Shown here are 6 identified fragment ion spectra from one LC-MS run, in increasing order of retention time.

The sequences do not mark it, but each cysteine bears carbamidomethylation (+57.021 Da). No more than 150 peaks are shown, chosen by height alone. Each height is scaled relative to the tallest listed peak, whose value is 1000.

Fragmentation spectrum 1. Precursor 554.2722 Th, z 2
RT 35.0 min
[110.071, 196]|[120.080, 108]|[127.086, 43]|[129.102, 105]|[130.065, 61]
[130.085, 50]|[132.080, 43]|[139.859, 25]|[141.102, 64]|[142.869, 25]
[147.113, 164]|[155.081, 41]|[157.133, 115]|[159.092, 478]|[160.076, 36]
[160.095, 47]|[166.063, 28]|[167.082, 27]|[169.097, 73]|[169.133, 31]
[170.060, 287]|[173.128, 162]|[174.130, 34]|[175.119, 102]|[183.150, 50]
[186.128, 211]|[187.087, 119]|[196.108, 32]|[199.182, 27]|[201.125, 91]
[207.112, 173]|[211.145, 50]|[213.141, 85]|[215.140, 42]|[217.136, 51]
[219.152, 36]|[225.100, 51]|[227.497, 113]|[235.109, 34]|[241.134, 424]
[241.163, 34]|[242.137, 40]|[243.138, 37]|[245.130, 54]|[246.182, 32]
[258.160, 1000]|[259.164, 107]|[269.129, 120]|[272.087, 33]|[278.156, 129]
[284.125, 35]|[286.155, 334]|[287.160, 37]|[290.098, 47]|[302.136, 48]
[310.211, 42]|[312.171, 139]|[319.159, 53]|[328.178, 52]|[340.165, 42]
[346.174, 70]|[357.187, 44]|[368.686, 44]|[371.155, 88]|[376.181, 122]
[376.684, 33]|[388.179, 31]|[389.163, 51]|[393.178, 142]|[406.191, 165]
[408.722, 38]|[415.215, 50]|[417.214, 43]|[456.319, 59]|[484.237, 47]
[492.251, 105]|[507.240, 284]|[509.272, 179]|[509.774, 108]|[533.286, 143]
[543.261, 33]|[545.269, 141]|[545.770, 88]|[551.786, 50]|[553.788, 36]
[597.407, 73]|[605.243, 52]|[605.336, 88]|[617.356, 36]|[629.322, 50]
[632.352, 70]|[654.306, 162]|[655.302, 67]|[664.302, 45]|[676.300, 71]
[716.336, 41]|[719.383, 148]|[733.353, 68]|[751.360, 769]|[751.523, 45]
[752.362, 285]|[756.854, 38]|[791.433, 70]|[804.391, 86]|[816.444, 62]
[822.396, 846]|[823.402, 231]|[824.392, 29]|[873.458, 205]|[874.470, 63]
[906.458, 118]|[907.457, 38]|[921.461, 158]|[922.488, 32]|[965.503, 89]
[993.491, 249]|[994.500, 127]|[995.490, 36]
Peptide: WVAPFTSGDK, 90%
PTMs: none; Theoretical neutral mass: 1106.5397 Da; Precursor mass error: -8.9 ppm; Bond coverage: 8 of 9; Protein: Short-chain specific acyl-CoA dehydrogenase, mitochondrial (ACADS, Q3ZBF6); Protein positions: 139-148; Species: Bos taurus; Residues the ladder does not order: G8-D9
Interpreted peaks: 258.160 = a2+, 822.396 = y8+, 751.360 = y7+, 159.092 = imm(W), 286.155 = b2+, 752.362 = y7+ isotope, 507.240 = y5+, 823.402 = y8+ isotope, 406.191 = y4+, 147.113 = y1+, 654.306 = y6+, 921.461 = y9+, 393.178 = internal FTSG, 545.269 = parent-H2O++, 376.181 = y7++, 120.080 = imm(F), 259.164 = a2+ isotope, 129.102 = y1-H2O+, 545.770 = parent-H2O++ isotope, 804.391 = y8-H2O+, 169.097 = internal AP, 346.174 = internal PFT, 733.353 = y7-H2O+, 141.102 = internal AP-CO, 319.159 = y3+, 389.163 = y4-NH3+, 130.085 = y1-NH3+, 302.136 = y3-NH3+, 160.095 = imm(W) isotope, 357.187 = b3+, 417.214 = internal APFT, 287.160 = b2+ isotope, 376.684 = y7++ isotope, 388.179 = y4-H2O+
Another precursor seems to contribute: SFGPSVIMNR (2+, m/z 554.28): 175.119 = y1+, 235.109 = b2+, 533.286 = y4+, 632.352 = y5+, 719.383 = y6+, 873.458 = y8+

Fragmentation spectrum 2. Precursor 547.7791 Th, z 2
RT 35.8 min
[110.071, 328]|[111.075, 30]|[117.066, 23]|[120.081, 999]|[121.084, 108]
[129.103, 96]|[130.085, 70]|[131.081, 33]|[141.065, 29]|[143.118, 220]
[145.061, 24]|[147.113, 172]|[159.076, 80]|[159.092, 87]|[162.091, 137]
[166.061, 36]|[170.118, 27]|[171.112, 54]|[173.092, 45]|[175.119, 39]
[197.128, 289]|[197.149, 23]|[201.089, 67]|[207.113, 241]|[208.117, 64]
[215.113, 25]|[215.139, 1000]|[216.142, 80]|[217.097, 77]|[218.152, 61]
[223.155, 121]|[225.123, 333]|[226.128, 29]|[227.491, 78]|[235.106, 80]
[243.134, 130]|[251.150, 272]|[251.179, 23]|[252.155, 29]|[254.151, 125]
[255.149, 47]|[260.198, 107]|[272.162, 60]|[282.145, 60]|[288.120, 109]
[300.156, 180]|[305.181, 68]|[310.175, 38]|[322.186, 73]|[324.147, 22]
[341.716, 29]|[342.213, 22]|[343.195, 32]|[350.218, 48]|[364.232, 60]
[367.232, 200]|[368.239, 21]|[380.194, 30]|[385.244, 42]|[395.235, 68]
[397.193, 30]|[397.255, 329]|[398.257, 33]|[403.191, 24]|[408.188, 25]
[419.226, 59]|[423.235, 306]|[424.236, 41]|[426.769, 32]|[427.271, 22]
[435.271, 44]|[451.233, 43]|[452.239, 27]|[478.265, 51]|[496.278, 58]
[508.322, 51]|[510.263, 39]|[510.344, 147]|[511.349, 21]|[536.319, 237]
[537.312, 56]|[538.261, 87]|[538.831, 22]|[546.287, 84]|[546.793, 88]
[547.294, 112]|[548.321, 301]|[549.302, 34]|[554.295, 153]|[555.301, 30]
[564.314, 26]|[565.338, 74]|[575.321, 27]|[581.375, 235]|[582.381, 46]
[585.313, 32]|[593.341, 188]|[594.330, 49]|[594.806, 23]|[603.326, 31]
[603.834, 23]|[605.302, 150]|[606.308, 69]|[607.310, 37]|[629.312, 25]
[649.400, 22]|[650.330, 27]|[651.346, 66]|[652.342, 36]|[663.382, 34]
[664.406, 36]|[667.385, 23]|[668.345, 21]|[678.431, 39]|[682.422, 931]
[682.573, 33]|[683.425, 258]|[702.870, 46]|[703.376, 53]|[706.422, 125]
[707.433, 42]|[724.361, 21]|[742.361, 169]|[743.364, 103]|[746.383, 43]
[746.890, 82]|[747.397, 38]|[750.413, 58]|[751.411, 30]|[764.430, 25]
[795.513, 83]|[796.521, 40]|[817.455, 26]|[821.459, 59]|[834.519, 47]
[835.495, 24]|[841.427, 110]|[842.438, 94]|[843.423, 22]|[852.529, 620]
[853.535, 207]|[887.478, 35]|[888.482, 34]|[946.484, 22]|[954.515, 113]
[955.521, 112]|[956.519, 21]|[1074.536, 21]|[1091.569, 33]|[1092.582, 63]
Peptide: GSEGPLPFYK, 90%
PTMs: none; Theoretical neutral mass: 1093.5444 Da; Precursor mass error: -0.7 ppm; Bond coverage: 7 of 9; Protein: Mitochondrial dicarboxylate carrier (SLC25A10, A0AAA9TQD3); Protein positions: 92-101; Species: Bos taurus; Residues the ladder does not order: G1-S2, P7-F8
Interpreted peaks: 120.081 = imm(F), 147.113 = y1+, 554.295 = y4+, 121.084 = imm(F) isotope, 129.103 = y1-H2O+, 130.085 = y1-NH3+, 821.459 = y7+, 510.263 = y9-H2O++, 310.175 = y2+, 555.301 = y4+ isotope, 764.430 = y6+, 145.061 = b2+, 667.385 = y5+, 117.066 = a2+
Another precursor seems to contribute: FSAELHLVHWNSAK (3+, m/z 546.95): 235.106 = b2+, 305.181 = y3+, 419.226 = y4+, 605.302 = y5+, 742.361 = y6+, 841.427 = y7+, 954.515 = y8+, 1091.569 = y9+

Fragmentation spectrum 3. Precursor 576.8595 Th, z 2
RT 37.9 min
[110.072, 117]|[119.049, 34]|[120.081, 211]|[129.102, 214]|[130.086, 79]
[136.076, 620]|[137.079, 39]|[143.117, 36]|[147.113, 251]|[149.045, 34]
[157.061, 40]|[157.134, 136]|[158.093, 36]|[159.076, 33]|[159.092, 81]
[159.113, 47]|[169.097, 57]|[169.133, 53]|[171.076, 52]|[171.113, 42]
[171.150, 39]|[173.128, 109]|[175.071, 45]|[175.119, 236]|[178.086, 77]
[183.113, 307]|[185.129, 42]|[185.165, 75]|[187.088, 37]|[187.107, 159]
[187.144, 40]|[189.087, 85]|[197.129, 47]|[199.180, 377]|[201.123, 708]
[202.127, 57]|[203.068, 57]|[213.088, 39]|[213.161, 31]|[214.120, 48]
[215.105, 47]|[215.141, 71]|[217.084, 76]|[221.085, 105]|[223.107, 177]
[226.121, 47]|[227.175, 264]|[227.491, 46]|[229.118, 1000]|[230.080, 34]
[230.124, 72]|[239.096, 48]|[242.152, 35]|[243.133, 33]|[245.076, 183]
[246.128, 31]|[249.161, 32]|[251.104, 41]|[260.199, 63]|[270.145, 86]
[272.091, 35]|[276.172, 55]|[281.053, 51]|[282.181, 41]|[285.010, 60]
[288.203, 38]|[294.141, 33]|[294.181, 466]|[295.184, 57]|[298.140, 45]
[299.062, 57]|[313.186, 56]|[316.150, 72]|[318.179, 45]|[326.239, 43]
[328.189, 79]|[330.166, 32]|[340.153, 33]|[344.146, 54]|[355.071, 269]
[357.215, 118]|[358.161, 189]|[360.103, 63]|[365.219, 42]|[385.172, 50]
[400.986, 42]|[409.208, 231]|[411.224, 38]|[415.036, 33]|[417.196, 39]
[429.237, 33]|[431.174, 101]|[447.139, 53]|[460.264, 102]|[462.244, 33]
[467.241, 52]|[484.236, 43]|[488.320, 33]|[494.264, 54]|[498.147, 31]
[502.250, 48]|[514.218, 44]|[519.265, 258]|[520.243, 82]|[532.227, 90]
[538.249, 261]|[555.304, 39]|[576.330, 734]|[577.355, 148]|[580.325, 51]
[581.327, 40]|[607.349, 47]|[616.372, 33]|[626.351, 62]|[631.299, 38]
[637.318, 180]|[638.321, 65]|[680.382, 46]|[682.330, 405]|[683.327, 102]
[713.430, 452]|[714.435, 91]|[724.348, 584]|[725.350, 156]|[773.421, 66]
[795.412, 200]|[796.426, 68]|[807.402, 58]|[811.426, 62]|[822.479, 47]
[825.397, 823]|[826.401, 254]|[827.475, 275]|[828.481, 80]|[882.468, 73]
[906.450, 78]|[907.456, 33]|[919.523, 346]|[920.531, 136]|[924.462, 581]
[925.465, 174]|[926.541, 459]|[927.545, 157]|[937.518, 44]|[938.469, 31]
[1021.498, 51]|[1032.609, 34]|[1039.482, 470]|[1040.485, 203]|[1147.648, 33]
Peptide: IIVNPQTVLR, 90%
PTMs: none; Theoretical neutral mass: 1151.7026 Da; Precursor mass error: +1.6 ppm; Bond coverage: 7 of 9; Protein: Large ribosomal subunit protein bL21m (MRPL21, Q2TBS2); Protein positions: 189-198; Species: Bos taurus; Residues the ladder does not order: T7-V8
Interpreted peaks: 926.541 = y8+, 713.430 = y6+, 199.180 = a2+, 827.475 = y7+, 227.175 = b2+, 175.119 = y1+, 927.545 = y8+ isotope, 357.215 = y6++, 714.435 = y6+ isotope, 828.481 = y7+ isotope, 288.203 = y2+, 158.093 = y1-NH3+, 488.320 = y4+, 616.372 = y5+

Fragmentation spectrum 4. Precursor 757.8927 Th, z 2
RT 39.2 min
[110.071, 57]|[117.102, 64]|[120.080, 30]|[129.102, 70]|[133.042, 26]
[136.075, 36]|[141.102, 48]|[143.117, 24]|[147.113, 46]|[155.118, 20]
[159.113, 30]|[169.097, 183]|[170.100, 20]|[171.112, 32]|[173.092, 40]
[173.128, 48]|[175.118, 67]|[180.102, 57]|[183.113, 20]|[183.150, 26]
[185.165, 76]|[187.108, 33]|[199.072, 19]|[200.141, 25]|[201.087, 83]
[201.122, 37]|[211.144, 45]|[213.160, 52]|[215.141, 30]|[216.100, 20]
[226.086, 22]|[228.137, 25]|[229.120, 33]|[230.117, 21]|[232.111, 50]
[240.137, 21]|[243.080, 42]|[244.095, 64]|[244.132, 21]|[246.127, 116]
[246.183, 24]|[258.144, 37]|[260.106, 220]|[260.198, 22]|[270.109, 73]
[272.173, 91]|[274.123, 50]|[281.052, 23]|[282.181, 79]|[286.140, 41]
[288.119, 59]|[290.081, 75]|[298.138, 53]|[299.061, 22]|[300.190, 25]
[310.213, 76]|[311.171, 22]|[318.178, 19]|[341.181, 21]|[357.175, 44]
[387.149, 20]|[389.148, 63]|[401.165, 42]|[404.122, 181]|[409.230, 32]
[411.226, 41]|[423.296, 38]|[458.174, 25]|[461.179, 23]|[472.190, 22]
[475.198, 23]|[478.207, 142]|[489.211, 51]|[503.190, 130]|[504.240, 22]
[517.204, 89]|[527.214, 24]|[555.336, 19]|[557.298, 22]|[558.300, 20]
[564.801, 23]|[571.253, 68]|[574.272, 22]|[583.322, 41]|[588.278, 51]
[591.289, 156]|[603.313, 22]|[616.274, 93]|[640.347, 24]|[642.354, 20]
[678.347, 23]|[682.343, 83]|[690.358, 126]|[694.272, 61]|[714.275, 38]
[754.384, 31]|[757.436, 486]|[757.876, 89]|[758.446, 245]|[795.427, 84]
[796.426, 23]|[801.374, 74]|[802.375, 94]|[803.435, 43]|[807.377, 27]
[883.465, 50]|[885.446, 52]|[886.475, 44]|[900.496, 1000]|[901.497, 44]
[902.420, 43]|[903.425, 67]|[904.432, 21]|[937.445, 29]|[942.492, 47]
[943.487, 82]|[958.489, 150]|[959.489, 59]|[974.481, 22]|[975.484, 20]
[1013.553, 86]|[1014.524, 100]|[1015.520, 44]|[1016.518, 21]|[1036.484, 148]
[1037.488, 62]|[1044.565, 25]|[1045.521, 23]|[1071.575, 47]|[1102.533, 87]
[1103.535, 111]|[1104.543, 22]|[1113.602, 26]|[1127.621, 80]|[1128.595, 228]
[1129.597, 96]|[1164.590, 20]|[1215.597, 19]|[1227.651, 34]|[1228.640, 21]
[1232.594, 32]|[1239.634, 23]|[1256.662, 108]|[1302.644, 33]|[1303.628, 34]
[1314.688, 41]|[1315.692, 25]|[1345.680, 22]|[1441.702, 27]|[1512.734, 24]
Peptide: AESVGLYLCLHPR, 99%
PTMs: only the fixed ones; Theoretical neutral mass: 1513.7711 Da; Precursor mass error: -0.2 ppm; Bond coverage: 10 of 12; Protein: Dipeptidyl peptidase 3 (DPP3, A0AAA9T7D8); Protein positions: 531-543; Species: Bos taurus; Residues the ladder does not order: A1-E2, C9-L10
Interpreted peaks: 1128.595 = y9+, 958.489 = y7+, 1129.597 = y9+ isotope, 272.173 = y2+, 795.427 = y6+, 682.343 = y5+, 201.087 = b2+, 270.109 = b3-H2O+, 175.118 = y1+, 959.489 = y7+ isotope, 288.119 = b3+, 110.071 = imm(H), 1071.575 = y8+, 1314.688 = y11+, 173.092 = a2+, 136.075 = imm(Y), 409.230 = y3+, 133.042 = imm(C(cam)), 1315.692 = y11+ isotope, 796.426 = y6+ isotope, 564.801 = y9++
Another precursor seems to contribute: LVSIGAEEIVDGNAK (2+, m/z 757.91): 147.113 = y1+, 213.160 = b2+, 300.190 = b3+, 504.240 = y5+, 974.481 = y9+, 1102.533 = y11+, 1302.644 = y13+

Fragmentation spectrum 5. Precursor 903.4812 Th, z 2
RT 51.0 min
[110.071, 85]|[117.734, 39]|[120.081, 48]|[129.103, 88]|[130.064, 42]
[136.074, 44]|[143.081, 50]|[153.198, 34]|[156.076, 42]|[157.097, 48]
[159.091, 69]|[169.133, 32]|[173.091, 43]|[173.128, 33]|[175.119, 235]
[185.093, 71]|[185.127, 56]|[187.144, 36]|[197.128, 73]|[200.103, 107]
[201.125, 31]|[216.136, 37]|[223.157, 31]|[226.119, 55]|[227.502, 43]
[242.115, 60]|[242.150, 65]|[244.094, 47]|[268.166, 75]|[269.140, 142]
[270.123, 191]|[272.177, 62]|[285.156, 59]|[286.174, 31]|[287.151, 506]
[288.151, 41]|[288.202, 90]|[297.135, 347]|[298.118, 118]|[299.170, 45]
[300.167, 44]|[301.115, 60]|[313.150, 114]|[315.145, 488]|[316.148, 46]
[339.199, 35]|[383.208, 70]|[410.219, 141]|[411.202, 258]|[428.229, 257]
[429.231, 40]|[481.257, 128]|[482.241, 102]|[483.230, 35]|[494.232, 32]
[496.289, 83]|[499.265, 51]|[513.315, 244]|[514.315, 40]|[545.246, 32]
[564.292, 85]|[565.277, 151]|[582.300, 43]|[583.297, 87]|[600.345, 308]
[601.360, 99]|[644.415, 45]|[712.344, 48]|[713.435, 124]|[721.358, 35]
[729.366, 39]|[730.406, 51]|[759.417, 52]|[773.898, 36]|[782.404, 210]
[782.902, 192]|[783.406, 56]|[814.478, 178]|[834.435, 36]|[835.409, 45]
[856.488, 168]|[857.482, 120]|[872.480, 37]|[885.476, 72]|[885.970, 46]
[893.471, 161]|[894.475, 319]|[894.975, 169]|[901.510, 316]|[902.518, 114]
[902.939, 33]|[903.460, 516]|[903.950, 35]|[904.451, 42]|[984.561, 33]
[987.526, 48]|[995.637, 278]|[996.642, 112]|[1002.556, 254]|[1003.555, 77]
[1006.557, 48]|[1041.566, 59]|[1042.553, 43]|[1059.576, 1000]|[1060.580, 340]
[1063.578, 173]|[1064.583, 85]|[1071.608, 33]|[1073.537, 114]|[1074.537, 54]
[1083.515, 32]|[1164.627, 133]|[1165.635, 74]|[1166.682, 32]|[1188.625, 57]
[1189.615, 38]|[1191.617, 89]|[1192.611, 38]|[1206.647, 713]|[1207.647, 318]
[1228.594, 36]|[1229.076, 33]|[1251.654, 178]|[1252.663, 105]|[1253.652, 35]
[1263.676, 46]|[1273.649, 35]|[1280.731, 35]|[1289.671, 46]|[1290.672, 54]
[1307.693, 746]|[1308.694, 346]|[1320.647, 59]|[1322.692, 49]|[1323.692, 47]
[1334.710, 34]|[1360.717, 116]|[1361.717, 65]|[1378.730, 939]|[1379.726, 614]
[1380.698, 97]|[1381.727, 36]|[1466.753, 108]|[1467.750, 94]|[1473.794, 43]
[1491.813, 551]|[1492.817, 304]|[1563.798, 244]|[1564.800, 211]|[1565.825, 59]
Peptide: QWIATFGTSTISPQLR, 99%
PTMs: none; Theoretical neutral mass: 1804.9472 Da; Precursor mass error: +0.4 ppm; Bond coverage: 13 of 15; Protein: Transmembrane serine protease 11D (TMPRSS11D, F1N205); Protein positions: 236-251; Species: Bos taurus; Residues the ladder does not order: Q1-W2, P13-Q14
Interpreted peaks: 1059.576 = y10+, 1378.730 = y13+, 1307.693 = y12+, 1206.647 = y11+, 1379.726 = y13+ isotope, 1491.813 = y14+, 287.151 = a2+, 315.145 = b2+, 297.135 = b2-H2O+, 1308.694 = y12+ isotope, 1060.580 = y10+ isotope, 894.475 = parent-H2O++, 1207.647 = y11+ isotope, 901.510 = y8+, 600.345 = y5+, 1492.817 = y14+ isotope, 411.202 = b3-NH3+, 428.229 = b3+, 1002.556 = y9+, 513.315 = y4+, 175.119 = y1+, 814.478 = y7+, 894.975 = parent-H2O++ isotope, 410.219 = b3-H2O+, 481.257 = b4-H2O+, 713.435 = y6+, 298.118 = b2-NH3+, 1360.717 = y13-H2O+, 313.150 = internal SPQ, 902.518 = y8+ isotope, 482.241 = b4-NH3+, 288.202 = y2+, 496.289 = y4-NH3+, 1003.555 = y9+ isotope, 185.093 = internal SP, 159.091 = imm(W), 242.150 = internal QL, 1361.717 = y13-H2O+ isotope, 1041.566 = y10-H2O+, 226.119 = internal PQ, 1290.672 = y12-NH3+, 499.265 = b4+, 157.097 = internal SP-CO, 120.081 = imm(F), 316.148 = b2+ isotope, 1473.794 = y14-H2O+, 173.091 = internal AT, 582.300 = b5-H2O+, 1042.553 = y10-NH3+, 288.151 = a2+ isotope, 429.231 = b3+ isotope, 514.315 = y4+ isotope, 729.366 = b6-H2O+, 173.128 = internal IS-CO, 201.125 = internal IS
Another precursor seems to contribute: LATSLEGFDIASVAQQR (2+, m/z 903.47): 185.127 = b2+, 286.174 = b3+, 987.526 = y9+, 1191.617 = y11+, 1320.647 = y12+

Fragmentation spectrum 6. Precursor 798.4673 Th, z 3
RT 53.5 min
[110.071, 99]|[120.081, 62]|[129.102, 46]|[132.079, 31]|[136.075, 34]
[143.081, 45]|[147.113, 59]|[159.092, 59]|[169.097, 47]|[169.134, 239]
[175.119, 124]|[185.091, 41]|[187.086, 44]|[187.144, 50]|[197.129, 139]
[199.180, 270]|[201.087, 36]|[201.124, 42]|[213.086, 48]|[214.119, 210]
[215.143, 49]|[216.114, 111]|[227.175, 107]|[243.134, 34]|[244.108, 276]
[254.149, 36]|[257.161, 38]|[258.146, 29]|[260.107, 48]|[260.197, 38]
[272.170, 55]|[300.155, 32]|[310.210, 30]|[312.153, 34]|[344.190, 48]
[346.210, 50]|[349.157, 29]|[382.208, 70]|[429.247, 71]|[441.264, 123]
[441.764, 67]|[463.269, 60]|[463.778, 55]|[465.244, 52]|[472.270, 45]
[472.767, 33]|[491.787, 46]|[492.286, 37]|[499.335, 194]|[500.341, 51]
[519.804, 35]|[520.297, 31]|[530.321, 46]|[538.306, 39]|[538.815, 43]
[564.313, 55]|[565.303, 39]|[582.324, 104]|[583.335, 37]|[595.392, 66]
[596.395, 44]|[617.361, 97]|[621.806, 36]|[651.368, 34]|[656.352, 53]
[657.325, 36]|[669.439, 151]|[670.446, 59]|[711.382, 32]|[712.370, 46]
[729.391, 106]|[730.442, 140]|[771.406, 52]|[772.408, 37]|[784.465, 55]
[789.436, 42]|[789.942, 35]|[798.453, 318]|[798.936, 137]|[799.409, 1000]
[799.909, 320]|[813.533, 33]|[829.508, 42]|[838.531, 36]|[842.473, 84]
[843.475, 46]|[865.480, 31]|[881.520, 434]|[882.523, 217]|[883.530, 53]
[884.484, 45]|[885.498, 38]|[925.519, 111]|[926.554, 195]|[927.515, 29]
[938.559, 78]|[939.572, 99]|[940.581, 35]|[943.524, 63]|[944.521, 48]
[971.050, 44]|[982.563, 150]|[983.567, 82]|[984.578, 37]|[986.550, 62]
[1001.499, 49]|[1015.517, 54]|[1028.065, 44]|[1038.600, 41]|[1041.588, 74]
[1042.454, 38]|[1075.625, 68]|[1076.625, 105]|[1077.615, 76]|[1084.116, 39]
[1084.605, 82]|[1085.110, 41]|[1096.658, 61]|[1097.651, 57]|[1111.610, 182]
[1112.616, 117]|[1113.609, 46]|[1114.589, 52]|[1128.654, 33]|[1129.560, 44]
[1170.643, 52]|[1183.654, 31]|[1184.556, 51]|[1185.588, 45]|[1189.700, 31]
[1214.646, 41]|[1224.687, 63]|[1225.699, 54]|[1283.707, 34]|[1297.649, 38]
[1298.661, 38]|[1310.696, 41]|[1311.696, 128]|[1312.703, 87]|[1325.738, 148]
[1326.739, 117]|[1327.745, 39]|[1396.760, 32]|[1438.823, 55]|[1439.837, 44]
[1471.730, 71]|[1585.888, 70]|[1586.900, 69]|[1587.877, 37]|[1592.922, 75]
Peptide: LLPVGQTVFITIETPDGIPVKR, 99%
PTMs: none; Theoretical neutral mass: 2392.3730 Da; Precursor mass error: +3.0 ppm; Bond coverage: 12 of 21; Protein: Complement C3 (C3, Q2UVX4); Protein positions: 155-176; Species: Bos taurus; Residues the ladder does not order: P3-V8, G17-I18, P19-K21
Interpreted peaks: 881.520 = y8+, 199.180 = a2+, 882.523 = y8+ isotope, 499.335 = y4+, 1111.610 = y10+, 669.439 = y6+, 982.563 = y9+, 1325.738 = y12+, 175.119 = y1+, 441.264 = y8++, 1112.616 = y10+ isotope, 1326.739 = y12+ isotope, 227.175 = b2+, 582.324 = internal PVGQTV, 983.567 = y9+ isotope, 1585.888 = y14+, 1586.900 = y14+ isotope, 441.764 = y8++ isotope, 595.392 = y5-NH3+, 1224.687 = y11+, 120.081 = imm(F), 670.446 = y6+ isotope, 1438.823 = y13+, 784.465 = y7+, 1225.699 = y11+ isotope, 883.530 = y8+ 2nd isotope, 500.341 = y4+ isotope, 491.787 = y9++, 1439.837 = y13+ isotope, 596.395 = y5-NH3+ isotope, 1327.745 = y12+ 2nd isotope, 1084.116 = y20++, 984.578 = y9+ 2nd isotope, 492.286 = y9++ isotope, 254.149 = internal PVG, 310.210 = internal LPV
Another precursor seems to contribute: AAAAPSSFQLLYDLK (2+, m/z 797.92): 143.081 = b2+, 147.113 = y1+, 214.119 = b3+, 260.197 = y2+, 382.208 = b5+, 651.368 = y5+, 1310.696 = y11+

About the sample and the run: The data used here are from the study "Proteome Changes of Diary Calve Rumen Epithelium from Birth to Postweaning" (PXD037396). The sample is from Bos taurus. Experimental condition: strain: Holstein; material: rumen epithelium. Proteolysis: trypsin. Data were collected with HCD fragmentation on Q Exactive HF.